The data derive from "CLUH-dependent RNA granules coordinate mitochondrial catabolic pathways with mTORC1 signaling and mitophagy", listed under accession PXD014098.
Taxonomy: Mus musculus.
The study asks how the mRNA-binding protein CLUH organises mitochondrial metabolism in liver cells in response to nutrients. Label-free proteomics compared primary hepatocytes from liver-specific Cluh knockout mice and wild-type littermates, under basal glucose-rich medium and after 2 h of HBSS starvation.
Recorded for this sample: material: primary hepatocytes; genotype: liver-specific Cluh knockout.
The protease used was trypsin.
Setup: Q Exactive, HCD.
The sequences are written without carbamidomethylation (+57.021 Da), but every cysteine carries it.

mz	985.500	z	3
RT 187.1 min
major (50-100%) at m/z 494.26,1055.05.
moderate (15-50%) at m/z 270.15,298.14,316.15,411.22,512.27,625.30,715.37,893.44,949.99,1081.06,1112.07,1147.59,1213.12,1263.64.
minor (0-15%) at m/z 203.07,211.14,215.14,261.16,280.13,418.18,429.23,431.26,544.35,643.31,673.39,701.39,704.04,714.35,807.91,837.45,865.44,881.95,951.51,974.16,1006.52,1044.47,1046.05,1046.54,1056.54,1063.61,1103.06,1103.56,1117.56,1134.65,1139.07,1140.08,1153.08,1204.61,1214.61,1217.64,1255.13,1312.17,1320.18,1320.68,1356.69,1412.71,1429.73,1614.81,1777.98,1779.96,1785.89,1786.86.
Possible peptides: {"GQ[Deamidated]ILTM[Oxidation]ANPIIGNGGAPDTTARDELGLNK": "85%", "something else": "15%"}
Mods: deamidation on Q2 and oxidation on M6
Calculated monoisotopic mass: 2953.4815 Da
Share of listed intensity explained: 48%
Bond coverage: 13 of 28
Protein's organism: Mus musculus
Assignments:
211.14: internal-PI
215.14: internal-LT
261.16: y2
431.26: y4
544.35: y5
643.31: b6-H2O
673.39: y6
714.35: b7-H2O
715.37: y13++
807.91: y16++
893.44: y18++
949.99: y19++
1006.52: y20++
1046.05: y21-H2O++
1046.54: y21-NH3++
1055.05: y21++
1056.54: b10
1103.06: y22-H2O++
1103.56: y22-NH3++
1112.07: y22++
1139.07: y23-NH3++
1147.59: y23++
1217.64: y11
1412.71: y13-NH3
1429.73: y13
1614.81: y16